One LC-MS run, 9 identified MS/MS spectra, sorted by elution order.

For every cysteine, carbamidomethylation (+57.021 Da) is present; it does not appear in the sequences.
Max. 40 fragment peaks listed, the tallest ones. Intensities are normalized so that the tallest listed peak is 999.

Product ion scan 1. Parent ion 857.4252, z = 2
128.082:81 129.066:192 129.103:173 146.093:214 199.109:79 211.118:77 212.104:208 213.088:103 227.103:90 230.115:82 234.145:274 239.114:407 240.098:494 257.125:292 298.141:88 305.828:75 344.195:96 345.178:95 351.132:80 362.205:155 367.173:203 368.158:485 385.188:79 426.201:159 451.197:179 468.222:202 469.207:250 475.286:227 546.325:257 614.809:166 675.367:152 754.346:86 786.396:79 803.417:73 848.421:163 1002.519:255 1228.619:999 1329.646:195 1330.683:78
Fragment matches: 129.103 -> y1-18; 199.109 -> int(TP); 212.104 -> int(QT-18); 227.103 -> int(PE); 230.115 -> int(QT); 234.145 -> y2; 239.114 -> b2-18; 240.098 -> b2-17; 257.125 -> b2; 298.141 -> int(PEA); 344.195 -> y3-18; 345.178 -> y3-17; 362.205 -> y3; 367.173 -> b3-18; 368.158 -> b3-17; 385.188 -> b3; 426.201 -> int(PEAQ); 468.222 -> b4-18; 469.207 -> b4-17; 475.286 -> y4; 546.325 -> y5; 614.809 -> y11^2+; 675.367 -> y6; 786.396 -> y7-17; 803.417 -> y7; 848.421 -> parent-18^2+; 1002.519 -> y9; 1228.619 -> y11; 1329.646 -> y12
Likeliest peptide: QQQTPEAQQEALQSK 99%
Theoretical neutral mass: 1712.8329 Da; Precursor error: +1.7 ppm; Protein match: RNA binding protein, putative (BN1205_013140, B9PYD2); Residues: 376-390

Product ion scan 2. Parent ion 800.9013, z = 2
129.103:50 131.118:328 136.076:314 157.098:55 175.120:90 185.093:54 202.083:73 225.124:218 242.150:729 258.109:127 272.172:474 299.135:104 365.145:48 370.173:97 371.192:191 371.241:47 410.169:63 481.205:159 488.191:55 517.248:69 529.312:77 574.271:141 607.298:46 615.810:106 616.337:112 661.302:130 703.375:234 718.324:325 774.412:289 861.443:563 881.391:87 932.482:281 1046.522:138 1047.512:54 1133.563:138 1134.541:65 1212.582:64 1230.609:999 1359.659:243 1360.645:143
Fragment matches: 157.098 -> int(PS-28); 175.120 -> y1; 185.093 -> int(PS); 202.083 -> int(SN); 225.124 -> b2-17; 242.150 -> b2; 258.109 -> int(QE); 272.172 -> y2; 299.135 -> int(PSN); 370.173 -> int(PSNA); 371.192 -> b3; 371.241 -> y3; 529.312 -> y5; 607.298 -> y13-17^2+; 615.810 -> y13^2+; 616.337 -> y6; 703.375 -> y7; 774.412 -> y8; 861.443 -> y9; 881.391 -> b9-17; 932.482 -> y10; 1046.522 -> y11; 1133.563 -> y12; 1230.609 -> y13; 1359.659 -> y14
Likeliest peptide: LQEPSNASASSSAVPR 99%
Theoretical neutral mass: 1599.7853 Da; Precursor error: +1.7 ppm; Protein match: DNA replication licensing factor MCM6 (BN1205_069990, A0A125YGJ7); Residues: 298-313

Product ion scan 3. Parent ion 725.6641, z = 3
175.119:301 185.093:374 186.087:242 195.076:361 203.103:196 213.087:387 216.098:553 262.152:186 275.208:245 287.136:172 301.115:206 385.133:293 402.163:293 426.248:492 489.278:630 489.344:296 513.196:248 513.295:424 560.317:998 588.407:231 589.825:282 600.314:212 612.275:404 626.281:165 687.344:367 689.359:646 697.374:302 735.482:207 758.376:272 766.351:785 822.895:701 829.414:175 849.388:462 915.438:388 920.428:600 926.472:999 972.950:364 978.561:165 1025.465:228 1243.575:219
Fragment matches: 175.119 -> y1; 186.087 -> int(GQ); 203.103 -> a2; 213.087 -> b2-18; 262.152 -> y2; 301.115 -> int(DGQ); 385.133 -> b4-18; 402.163 -> int(TDGQ); 489.278 -> y5; 513.196 -> b5-18; 560.317 -> y6; 626.281 -> b6-18; 689.359 -> y7; 766.351 -> y15^2+; 822.895 -> y16^2+; 849.388 -> y8; 915.438 -> y18^2+; 920.428 -> y9; 972.950 -> y19^2+; 1025.465 -> b10-18
Likeliest peptide: ETDGQLGREGPDACEAGAVSR 99%
Theoretical neutral mass: 2173.9658 Da; Precursor error: +2.1 ppm; Protein match: Acetyl-coA carboxylase (BN1205_071180, V4YZX5); Residues: 120-140

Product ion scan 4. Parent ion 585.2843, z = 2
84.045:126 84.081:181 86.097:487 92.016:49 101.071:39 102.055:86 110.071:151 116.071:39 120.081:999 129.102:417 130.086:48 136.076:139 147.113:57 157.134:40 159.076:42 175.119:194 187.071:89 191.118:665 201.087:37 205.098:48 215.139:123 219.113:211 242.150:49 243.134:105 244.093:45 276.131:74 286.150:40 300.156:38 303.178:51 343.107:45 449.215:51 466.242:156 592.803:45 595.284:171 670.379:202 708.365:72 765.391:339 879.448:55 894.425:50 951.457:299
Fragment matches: 84.045 -> imm. E-18; 86.097 -> imm. L/I; 101.071 -> imm. Q; 102.055 -> imm. E; 120.081 -> imm. F; 136.076 -> imm. Y; 159.076 -> int(GE-28); 175.119 -> y1; 187.071 -> int(GE); 191.118 -> a2; 205.098 -> int(FG); 215.139 -> int(LE-28); 219.113 -> b2; 243.134 -> int(LE); 244.093 -> int(GEG); 286.150 -> y2-17; 300.156 -> int(EGL); 303.178 -> y2; 449.215 -> y3-17; 466.242 -> y3; 595.284 -> y4; 708.365 -> y5; 765.391 -> y6; 894.425 -> y7; 951.457 -> y8
Likeliest peptide: AFGEGLEYQR 99%
Theoretical neutral mass: 1168.5513 Da; Precursor error: +2.4 ppm; Protein match: DnaJ domain-containing protein (BN1205_044750, V4ZD10); Residues: 443-452

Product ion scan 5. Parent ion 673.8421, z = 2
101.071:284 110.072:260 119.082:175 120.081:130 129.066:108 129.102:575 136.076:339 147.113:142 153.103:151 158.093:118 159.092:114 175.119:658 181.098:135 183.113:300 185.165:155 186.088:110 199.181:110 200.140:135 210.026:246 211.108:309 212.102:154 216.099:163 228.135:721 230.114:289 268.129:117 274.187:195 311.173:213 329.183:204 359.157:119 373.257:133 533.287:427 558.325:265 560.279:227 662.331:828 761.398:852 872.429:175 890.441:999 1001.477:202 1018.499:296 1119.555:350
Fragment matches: 101.071 -> imm. Q; 158.093 -> y1-17; 175.119 -> y1; 200.140 -> a2; 211.108 -> b2-17; 212.102 -> int(TQ-18); 216.099 -> int(NT); 228.135 -> b2; 230.114 -> int(TQ); 274.187 -> y2; 311.173 -> b3-18; 329.183 -> b3; 359.157 -> int(TQE); 373.257 -> y3; 533.287 -> y4; 560.279 -> y9^2+; 662.331 -> y5; 761.398 -> y6; 872.429 -> y7-18; 890.441 -> y7; 1001.477 -> y8-17; 1018.499 -> y8; 1119.555 -> y9
Likeliest peptide: LNTQEVECVVR 99%
Theoretical neutral mass: 1345.6660 Da; Precursor error: +2.7 ppm

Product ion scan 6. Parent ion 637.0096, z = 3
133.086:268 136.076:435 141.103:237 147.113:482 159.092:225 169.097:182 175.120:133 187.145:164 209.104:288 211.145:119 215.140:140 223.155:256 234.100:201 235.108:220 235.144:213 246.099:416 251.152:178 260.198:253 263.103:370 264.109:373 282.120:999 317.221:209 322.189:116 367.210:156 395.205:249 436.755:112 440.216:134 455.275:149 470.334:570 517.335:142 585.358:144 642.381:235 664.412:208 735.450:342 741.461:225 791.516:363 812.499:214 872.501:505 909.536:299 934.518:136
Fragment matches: 147.113 -> y1; 159.092 -> imm. W; 260.198 -> y2; 264.109 -> b3-18; 282.120 -> b3; 317.221 -> y3; 322.189 -> int(IHA); 367.210 -> a4; 395.205 -> b4; 436.755 -> y8^2+; 517.335 -> y5; 872.501 -> y8
Likeliest peptide: GSHIWTNQIHAFSIGLK 99%
Theoretical neutral mass: 1908.0006 Da; Precursor error: +3.3 ppm

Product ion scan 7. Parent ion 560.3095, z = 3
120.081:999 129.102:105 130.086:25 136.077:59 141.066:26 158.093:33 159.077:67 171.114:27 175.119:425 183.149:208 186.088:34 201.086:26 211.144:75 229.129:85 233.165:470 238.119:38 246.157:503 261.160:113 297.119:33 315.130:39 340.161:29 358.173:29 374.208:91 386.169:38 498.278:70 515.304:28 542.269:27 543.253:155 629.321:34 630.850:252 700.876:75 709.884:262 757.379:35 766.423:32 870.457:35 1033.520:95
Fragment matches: 120.081 -> imm. F; 136.077 -> imm. Y; 141.066 -> int(GT-18); 158.093 -> y1-17; 159.077 -> int(GT); 171.114 -> int(LG); 175.119 -> y1; 183.149 -> int(PI-28); 211.144 -> int(PI); 233.165 -> a2; 261.160 -> b2; 374.208 -> int(PIY); 498.278 -> b5-18; 515.304 -> y4; 629.321 -> y5-17; 630.850 -> y10^2+; 700.876 -> y12-18^2+; 709.884 -> y12^2+; 757.379 -> y6-17; 766.423 -> y13^2+; 870.457 -> y7-17; 1033.520 -> y8-17
Likeliest peptide: FLGTPIYLQMPSRR 90%
Theoretical neutral mass: 1677.9025 Da; Precursor error: +2.5 ppm; Protein match: D-3-phosphoglycerate dehydrogenase (BN1205_091750, B9PNE7); Residues: 458-471

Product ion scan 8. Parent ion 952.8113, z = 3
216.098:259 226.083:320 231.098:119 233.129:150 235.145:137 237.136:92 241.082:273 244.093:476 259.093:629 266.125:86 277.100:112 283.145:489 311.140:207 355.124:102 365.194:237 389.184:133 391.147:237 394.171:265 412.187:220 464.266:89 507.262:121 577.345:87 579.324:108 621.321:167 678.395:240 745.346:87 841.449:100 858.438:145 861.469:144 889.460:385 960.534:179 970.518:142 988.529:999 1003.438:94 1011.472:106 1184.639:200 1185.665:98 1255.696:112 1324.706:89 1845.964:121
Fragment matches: 216.098 -> int(EN-28); 226.083 -> int(EN-18); 231.098 -> int(TE); 237.136 -> int(HV); 244.093 -> int(EN); 259.093 -> y2-18; 266.125 -> int(QH); 277.100 -> y2; 283.145 -> a2; 311.140 -> b2; 365.194 -> int(VQH); 391.147 -> y3; 394.171 -> b3-18; 412.187 -> b3; 464.266 -> int(VQHV); 507.262 -> b4-18; 858.438 -> b15-17^2+; 861.469 -> a7; 889.460 -> b7; 960.534 -> a8; 970.518 -> b8-18; 988.529 -> b8; 1011.472 -> y8; 1184.639 -> b10; 1255.696 -> b11; 1324.706 -> b12-18; 1845.964 -> b16
Likeliest peptide: FYTLVQHVPVASFENLKTEYVNEE 90%
Theoretical neutral mass: 2855.4018 Da; Precursor error: +3.6 ppm; Protein match: 60s ribosomal protein L31, putative (BN1205_080490, B9Q1A7); Residues: 97-120

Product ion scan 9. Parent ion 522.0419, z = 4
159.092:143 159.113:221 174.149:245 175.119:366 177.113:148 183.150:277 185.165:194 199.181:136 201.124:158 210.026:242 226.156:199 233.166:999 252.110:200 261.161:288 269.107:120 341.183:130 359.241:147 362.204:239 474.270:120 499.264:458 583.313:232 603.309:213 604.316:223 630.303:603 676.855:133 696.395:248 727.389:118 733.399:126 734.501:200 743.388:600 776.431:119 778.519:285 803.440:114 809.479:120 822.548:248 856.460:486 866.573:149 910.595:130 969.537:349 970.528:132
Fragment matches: 226.156 -> int(PK); 233.166 -> a2; 252.110 -> int(HN); 261.161 -> b2; 269.107 -> int(MH); 341.183 -> int(PKD); 362.204 -> y3; 499.264 -> y4; 583.313 -> int(PKDIE); 630.303 -> y5; 696.395 -> int(PKDIEL); 743.388 -> y6; 776.431 -> y13^2+; 970.528 -> b9-17
Likeliest peptide: FLVSSPKDIELLLMHNTK 90%
Theoretical neutral mass: 2084.1340 Da; Precursor error: +2.2 ppm; Protein match: Ribosomal protein L32, putative (BN1205_108820, B6KLD4); Residues: 76-93

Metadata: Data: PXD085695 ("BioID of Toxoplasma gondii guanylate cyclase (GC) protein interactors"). The biological material was derived from Toxoplasma gondii RH. The study looks for proteins that interact with the Toxoplasma gondii guanylate cyclase (GC) complex using BioID proximity labeling. Tachyzoites expressing endogenously tagged GC-BirA-3HA and parental untagged tachyzoites were labeled with biotin, and biotinylated proteins were captured on streptavidin beads and identified by LC-MS/MS, with two biological replicates per line. Conditions of this sample: strain: RH; material: tachyzoites (purified from human foreskin fibroblasts); treatment: biotin 160 µM; time: 18 h; medium: D10 medium on human foreskin fibroblasts; extract: streptavidin pull-down of biotinylated proteins, on-bead trypsin digest. The digesting enzyme was trypsin. MS instrument: Q Exactive.